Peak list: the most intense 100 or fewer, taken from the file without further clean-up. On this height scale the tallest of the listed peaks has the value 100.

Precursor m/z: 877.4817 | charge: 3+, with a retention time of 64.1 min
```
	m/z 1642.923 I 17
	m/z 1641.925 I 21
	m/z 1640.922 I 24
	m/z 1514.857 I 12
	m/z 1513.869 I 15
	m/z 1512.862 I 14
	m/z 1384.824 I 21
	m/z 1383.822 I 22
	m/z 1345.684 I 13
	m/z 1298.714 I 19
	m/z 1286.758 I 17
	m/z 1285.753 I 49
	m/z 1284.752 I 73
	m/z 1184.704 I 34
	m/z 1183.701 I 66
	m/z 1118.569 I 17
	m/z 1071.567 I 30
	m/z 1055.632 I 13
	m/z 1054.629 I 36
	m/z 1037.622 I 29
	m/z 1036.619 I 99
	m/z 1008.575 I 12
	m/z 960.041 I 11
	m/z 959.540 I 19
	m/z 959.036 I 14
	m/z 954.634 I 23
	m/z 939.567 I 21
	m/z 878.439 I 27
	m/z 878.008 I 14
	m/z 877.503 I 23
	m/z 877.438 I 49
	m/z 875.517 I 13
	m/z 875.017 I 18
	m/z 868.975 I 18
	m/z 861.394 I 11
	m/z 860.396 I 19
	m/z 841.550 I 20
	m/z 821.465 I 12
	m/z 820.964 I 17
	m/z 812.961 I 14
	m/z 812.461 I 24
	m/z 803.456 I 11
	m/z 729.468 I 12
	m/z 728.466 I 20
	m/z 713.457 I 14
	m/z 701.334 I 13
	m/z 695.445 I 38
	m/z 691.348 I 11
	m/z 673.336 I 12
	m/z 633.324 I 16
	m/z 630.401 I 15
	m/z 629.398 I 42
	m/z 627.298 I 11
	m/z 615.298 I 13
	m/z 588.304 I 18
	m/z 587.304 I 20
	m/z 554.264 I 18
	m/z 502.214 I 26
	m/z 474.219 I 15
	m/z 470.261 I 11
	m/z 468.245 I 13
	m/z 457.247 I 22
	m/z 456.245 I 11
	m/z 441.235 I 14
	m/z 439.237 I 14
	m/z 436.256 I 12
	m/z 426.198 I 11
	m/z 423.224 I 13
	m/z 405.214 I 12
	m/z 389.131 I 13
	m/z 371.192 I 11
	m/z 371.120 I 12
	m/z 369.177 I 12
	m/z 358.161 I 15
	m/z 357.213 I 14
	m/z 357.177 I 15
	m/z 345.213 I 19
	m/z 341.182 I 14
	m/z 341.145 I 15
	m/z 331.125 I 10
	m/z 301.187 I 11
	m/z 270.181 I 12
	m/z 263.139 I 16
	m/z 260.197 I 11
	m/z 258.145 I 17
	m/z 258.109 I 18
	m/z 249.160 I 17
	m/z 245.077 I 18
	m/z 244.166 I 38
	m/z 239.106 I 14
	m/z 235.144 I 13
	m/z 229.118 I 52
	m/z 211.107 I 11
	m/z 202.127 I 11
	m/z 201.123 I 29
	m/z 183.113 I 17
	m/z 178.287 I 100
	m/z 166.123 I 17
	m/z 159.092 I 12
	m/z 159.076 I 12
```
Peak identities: 244.166 [y2+], 345.213 [y3+], 629.398 [y6+], 728.466 [y7+], 841.550 [y8+], 954.634 [y9+], 1183.701 [y12+], 1284.752 [y13+], 1383.822 [y14+], 1512.862 [y15+], 1640.922 [y17+], 820.964 [y17++], 959.036 [y19++], 1008.575 [y20++], 229.118 [b2+], 358.161 [b3+], 502.214 [b5+], 615.298 [b6+], 1118.569 [b11+], 211.107 [b2-H2O+], 201.123 [a2+], 474.219 [a5+], 587.304 [a6+], 258.109 [GAE internal], 258.145 [SGI internal], 270.181 [GIV internal], 331.125 [TGGD internal], 357.177 [GAEV internal], 357.213 [SGIV internal], 371.192 [IGAE internal], 389.131 [DESG internal], 405.214 [YIGA internal], 630.401 [y6+ iso1], 729.468 [y7+ iso1], 821.465 [y17++ iso1], 959.540 [y19++ iso1], 960.041 [y19++ iso2], 1184.704 [y12+ iso1], 1285.753 [y13+ iso1], 1286.758 [y13+ iso2], 1384.824 [y14+ iso1], 1513.869 [y15+ iso1], 1641.925 [y17+ iso1], 1642.923 [y17+ iso2]
Sequence: LDESGIVYIGAEVTGGDILVGKVTPK
Confidence: 99%
Modified residues: none
Molecular formula: C118H196N28O39
Monoisotopic mass: 2629.4214 Da
Mass error: +0.7 ppm
Matched intensity: 47%
Backbone bonds with an ion: 16 of 25
Protein: DNA-directed RNA polymerase subunit beta (rpoB, P0A8V4)
Position in protein: 865-890
Measured neutral mass: 2629.423 Da

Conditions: Source organism: Escherichia coli. Recorded for this sample: run type: fraction series; strain: K12; material: affinity pull-down eluate from cell lysate; genotype: SPA-tagged yacL; treatment: anti-FLAG pull-down, bait YacL; extract: sulfo-SDA crosslinked tryptic peptides, peptide size exclusion fraction; fraction: SEC fraction 07. Digestion enzyme: trypsin. Source instrument: Orbitrap Fusion Lumos.